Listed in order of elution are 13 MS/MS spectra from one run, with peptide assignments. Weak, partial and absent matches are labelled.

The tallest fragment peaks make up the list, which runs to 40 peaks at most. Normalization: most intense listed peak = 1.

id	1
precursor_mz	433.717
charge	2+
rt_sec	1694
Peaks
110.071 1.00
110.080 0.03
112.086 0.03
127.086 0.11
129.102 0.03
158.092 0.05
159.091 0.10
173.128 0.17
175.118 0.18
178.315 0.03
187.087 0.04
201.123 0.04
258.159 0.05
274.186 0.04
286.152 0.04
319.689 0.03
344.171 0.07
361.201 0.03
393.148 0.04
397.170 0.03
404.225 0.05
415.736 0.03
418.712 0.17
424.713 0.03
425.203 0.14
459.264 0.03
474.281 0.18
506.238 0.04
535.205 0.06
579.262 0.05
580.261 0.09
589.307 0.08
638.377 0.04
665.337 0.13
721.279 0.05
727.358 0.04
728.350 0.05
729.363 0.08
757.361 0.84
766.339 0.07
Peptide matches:
1. HS(-h2o)ADLWR, fairly high
Peak identities: 110.071 Imm-H, 474.281 y3, 175.118 y1, 425.203 precursor-NH3^2, 159.091 Imm-W, 589.307 y4, 729.363 y6, 344.171 y2-NH3, 158.092 y1-NH3, 286.152 y4-H2O^2, 393.148 b4, 506.238 b5, 361.201 y2, 424.713 precursor-H2O^2, 112.086 Imm-R-NH3

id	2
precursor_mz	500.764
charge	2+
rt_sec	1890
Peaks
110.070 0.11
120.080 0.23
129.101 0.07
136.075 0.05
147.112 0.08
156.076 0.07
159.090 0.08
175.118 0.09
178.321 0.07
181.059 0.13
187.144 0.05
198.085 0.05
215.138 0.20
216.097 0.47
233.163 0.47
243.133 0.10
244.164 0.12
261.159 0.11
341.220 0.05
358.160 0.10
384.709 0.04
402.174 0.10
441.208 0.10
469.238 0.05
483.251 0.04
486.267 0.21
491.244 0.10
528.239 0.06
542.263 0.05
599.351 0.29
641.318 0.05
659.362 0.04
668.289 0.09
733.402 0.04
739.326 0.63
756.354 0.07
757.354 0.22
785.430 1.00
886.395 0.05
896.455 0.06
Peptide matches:
1. SQWINQPK, high
Peak identities: 785.430 y6, 216.097 b2, 599.351 y5, 757.354 b6, 486.267 y4, 244.164 y2, 402.174 b3, 147.112 y1, 159.090 Imm-W, 129.101 y1-H2O, 896.455 y7-NH3, 469.238 y4-NH3, 198.085 b2-H2O, 384.709 y6-NH3^2

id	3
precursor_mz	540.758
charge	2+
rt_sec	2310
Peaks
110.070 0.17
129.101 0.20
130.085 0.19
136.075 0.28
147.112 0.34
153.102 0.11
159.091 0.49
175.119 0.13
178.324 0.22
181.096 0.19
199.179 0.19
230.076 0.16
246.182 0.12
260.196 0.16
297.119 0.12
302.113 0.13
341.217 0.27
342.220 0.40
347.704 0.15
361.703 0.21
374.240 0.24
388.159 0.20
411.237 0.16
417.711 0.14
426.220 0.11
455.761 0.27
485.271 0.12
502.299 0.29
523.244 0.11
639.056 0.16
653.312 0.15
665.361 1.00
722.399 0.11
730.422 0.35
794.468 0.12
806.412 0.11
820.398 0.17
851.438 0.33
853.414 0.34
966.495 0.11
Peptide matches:
1. GGDWYQGAVK, high
Peak identities: 665.361 y6, 159.091 Imm-W, 147.112 y1, 851.438 y7, 502.299 y5, 136.075 Imm-Y, 374.240 y4, 129.101 y1-H2O, 130.085 y1-NH3, 230.076 b3, 417.711 y7-NH3^2, 302.113 int DW, 485.271 y5-NH3, 246.182 y2, 426.220 y7^2

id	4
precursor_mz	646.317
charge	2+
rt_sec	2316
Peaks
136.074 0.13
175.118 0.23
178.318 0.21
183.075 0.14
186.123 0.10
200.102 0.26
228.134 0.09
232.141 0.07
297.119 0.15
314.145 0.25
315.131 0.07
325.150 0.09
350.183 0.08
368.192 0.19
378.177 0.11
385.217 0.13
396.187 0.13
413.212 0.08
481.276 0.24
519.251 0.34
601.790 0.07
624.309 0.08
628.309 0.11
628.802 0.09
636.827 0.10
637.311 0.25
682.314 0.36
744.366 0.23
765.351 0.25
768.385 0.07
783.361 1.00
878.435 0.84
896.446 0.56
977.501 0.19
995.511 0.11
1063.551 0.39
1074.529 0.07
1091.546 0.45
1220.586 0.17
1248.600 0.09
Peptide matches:
1. AQN(-nh3)VLTYTQDR, medium
Peak identities: 783.361 y6, 878.435 y7-H2O, 896.446 y7, 682.314 y5, 519.251 y4, 200.102 b2, 765.351 y6-H2O, 637.311 precursor-H2O^2, 175.118 y1, 977.501 y8-H2O, 368.192 a4, 1220.586 y10, 297.119 b3, 183.075 b2-NH3, 396.187 b4, 136.074 Imm-Y, 378.177 b4-H2O, 995.511 y8, 325.150 int QN(-nh3)V, 1074.529 y9-H2O, 601.790 y10-H2O^2

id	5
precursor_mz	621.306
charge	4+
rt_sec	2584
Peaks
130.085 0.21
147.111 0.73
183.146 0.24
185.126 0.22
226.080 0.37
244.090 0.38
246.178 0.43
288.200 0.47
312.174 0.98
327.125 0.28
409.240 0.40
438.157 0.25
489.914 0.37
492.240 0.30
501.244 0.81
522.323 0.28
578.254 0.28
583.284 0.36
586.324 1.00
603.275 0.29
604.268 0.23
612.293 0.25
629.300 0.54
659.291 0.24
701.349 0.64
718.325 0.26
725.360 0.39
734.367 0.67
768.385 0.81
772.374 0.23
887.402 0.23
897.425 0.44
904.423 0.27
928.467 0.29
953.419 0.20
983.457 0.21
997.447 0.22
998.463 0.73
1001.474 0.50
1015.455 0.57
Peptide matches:
1. LGSDNTALDQPLGQAPPAH(ox)GVDHR, very low
Peak identities: 312.174 y2, 501.244 y9^2, 734.367 y14^2, 1015.455 b10, 629.300 y12^2, 1001.474 y9, 725.360 y14-H2O^2, 244.090 int DQ, 489.914 y14^3, 583.284 y5, 492.240 y9-H2O^2, 904.423 y8, 718.325 y6-H2O, 659.291 b7, 887.402 b9, 772.374 b8, 997.447 b10-H2O, 185.126 int AL

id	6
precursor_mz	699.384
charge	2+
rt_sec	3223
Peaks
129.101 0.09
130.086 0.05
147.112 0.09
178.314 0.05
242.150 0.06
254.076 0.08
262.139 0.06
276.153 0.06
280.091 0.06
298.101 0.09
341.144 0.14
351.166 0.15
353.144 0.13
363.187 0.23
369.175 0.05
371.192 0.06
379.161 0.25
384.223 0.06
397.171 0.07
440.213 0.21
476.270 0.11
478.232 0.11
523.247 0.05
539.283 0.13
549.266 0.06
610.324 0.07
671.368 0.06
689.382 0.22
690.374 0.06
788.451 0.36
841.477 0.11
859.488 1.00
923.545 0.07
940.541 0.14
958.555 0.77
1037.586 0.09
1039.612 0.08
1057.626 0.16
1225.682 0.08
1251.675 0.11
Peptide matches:
1. ATGE(-h2o)VVAVNVISEK, low
2. AT(-h2o)GEVVAVNVISEK, very low
The site of the modification is ambiguous.
Peak identities under the best match: 859.488 y8, 958.555 y9, 788.451 y7, 363.187 y3, 689.382 y6, 440.213 b5, 1057.626 y10, 940.541 y9-H2O, 341.144 b4, 539.283 b6, 476.270 y4, 841.477 y8-H2O, 129.101 y1-H2O, 147.112 y1, 1225.682 y12, 1039.612 y10-H2O, 610.324 b7, 690.374 precursor-H2O^2, 384.223 int VAVN, 276.153 y2, 671.368 y6-H2O, 369.175 int TGE(-h2o)V, 130.086 y1-NH3

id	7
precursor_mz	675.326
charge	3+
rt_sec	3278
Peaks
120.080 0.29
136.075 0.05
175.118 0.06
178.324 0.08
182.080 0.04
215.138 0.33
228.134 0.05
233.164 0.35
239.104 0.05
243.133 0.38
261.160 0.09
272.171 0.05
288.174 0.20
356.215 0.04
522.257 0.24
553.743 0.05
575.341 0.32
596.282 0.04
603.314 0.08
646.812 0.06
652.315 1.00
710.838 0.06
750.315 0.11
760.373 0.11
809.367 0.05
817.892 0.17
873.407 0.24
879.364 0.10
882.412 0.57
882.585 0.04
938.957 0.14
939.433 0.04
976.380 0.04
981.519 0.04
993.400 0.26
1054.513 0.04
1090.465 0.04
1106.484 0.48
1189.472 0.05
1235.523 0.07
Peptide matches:
1. FLEDVQTHTQC(triox)VPFRR, fairly high
Peak identities: 882.412 y14^2, 243.133 int LE, 233.164 a2, 215.138 int LE-CO, 575.341 y4, 120.080 Imm-F, 873.407 y14-H2O^2, 288.174 y4^2, 817.892 y13^2, 938.957 y15^2, 760.373 y12^2, 261.160 b2, 646.812 y10^2, 175.118 y1, 710.838 y11^2, 809.367 y13-NH3^2, 228.134 int VQ, 596.282 y9^2, 1054.513 y8

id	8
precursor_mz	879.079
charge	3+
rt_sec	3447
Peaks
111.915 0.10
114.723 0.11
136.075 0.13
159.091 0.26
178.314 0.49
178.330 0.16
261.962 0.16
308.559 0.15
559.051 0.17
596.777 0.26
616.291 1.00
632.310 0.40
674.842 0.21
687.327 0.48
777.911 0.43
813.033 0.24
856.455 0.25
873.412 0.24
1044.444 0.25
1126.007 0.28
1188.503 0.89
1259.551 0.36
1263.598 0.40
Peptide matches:
1. YAVPHVPEPSDALAGSDNQAPADADK, fairly high
Peak identities: 616.291 y6, 1188.503 y12, 687.327 y7, 1263.598 b12, 632.310 b12^2, 1259.551 y13, 596.777 b11^2, 1044.444 y10, 873.412 precursor-NH3^3, 136.075 Imm-Y

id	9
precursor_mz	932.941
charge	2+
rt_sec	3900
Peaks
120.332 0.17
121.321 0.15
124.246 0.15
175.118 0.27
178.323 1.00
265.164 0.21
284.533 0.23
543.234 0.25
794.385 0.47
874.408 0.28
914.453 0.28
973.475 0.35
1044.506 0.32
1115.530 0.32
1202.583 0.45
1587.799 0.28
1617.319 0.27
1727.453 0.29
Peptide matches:
1. VGSGFDVSAAVYGSQTYR with an M+1 precursor, fairly high
Peak identities: 1202.583 y11, 973.475 y8, 1044.506 y9, 1115.530 y10, 874.408 y7, 175.118 y1

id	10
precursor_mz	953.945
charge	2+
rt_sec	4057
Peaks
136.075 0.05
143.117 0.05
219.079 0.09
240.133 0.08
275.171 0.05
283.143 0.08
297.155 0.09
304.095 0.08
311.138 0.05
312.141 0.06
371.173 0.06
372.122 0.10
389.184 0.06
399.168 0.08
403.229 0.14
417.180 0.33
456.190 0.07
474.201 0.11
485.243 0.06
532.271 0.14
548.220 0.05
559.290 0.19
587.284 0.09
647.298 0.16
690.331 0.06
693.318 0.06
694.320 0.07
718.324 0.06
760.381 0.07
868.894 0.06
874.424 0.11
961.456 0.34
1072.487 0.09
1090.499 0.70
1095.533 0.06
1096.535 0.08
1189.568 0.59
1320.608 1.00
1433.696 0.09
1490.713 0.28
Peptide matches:
1. GIC(nem)GIM(ox)VESNLDEGAQK with an M+2 precursor, high
Peak identities: 1090.499 y10, 1189.568 y11, 961.456 y9, 647.298 y6, 532.271 y5, 403.229 y4, 874.424 y8, 1072.487 y10-H2O, 399.168 b3, 456.190 b4, 760.381 y7, 371.173 a3, 143.117 a2, 275.171 y2

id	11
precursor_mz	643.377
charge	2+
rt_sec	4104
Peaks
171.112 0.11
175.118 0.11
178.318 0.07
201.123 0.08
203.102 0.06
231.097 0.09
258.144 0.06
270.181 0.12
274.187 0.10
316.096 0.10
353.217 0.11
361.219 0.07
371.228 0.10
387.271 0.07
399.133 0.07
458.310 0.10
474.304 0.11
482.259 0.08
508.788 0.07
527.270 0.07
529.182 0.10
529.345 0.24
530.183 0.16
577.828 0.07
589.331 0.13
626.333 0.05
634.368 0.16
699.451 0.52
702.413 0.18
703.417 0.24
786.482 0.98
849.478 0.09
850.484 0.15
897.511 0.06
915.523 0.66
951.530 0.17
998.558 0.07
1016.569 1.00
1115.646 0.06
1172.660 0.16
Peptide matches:
1. LGVTESGLAAIVR, high
Peak identities: 1016.569 y10, 786.482 y8, 915.523 y9, 699.451 y7, 529.345 y5, 1172.660 y12, 634.368 precursor-H2O^2, 270.181 b3, 175.118 y1, 353.217 b4-H2O, 171.112 b2, 458.310 y4, 371.228 b4, 274.187 y2, 231.097 int TE, 201.123 int VT, 482.259 b5-H2O, 577.828 y12-H2O^2, 998.558 y10-H2O, 508.788 y10^2, 387.271 y3, 258.144 int GVT, 203.102 int TE-CO, 897.511 y9-H2O, 1115.646 y11

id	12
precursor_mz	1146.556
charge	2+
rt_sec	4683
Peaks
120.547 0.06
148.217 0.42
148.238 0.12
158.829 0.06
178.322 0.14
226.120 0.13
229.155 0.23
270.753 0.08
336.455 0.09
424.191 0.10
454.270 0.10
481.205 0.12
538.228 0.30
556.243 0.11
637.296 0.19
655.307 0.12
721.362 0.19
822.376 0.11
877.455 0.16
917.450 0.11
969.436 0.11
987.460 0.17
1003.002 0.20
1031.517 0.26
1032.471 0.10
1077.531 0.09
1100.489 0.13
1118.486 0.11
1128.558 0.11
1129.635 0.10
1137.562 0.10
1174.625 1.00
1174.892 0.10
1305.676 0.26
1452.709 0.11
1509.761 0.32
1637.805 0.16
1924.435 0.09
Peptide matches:
1. ETGPGGGVQGFMPSLGGTHAPQPL, fairly high
Peak identities: 1174.625 y12, 1509.761 y15, 538.228 b7-H2O, 1031.517 y22^2, 1305.676 y13, 229.155 y2, 1003.002 y21^2, 637.296 b8-H2O, 987.460 b11, 1637.805 y16, 877.455 y9, 1100.489 b12-H2O, 226.120 int PQ, 481.205 b6-H2O, 655.307 b8, 1118.486 b12, 969.436 b11-H2O, 1452.709 y14, 822.376 b10-H2O, 556.243 b7, 917.450 y19-NH3^2, 424.191 b5-H2O, 1032.471 b22^2, 1137.562 precursor-H2O^2, 454.270 y4

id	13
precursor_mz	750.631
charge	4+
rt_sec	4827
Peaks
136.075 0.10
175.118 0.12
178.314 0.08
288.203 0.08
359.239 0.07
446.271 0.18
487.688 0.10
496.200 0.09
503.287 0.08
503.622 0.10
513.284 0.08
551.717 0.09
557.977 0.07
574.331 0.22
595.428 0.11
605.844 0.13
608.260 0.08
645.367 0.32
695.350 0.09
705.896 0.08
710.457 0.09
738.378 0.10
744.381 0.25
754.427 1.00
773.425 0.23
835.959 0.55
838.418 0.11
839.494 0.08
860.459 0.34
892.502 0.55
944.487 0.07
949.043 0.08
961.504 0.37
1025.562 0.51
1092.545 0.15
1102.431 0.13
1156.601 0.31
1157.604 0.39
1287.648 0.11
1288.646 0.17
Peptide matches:
1. QIQDC(nem)NM(ox)QIIYPTVPSNIFHALRR with an M+1 precursor, fairly high
Peak identities: 754.427 y13^2, 892.502 y15^2, 835.959 y14^2, 1102.431 b8, 605.844 y10^2, 175.118 y1, 136.075 Imm-Y, 503.622 y13^3 13C, 705.896 y12^2, 949.043 y16^2, 503.287 y13^3

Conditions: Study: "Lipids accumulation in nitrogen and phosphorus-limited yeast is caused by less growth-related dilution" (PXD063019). Species in the dataset: Yarrowia lipolytica and Rhodotorula toruloides. Recorded for this sample: strain: IFO0880; material: cells; method: label-free data-dependent acquisition, Orbitrap Fusion Lumos. Digestion protease: trypsin. Peptides were fragmented with HCD.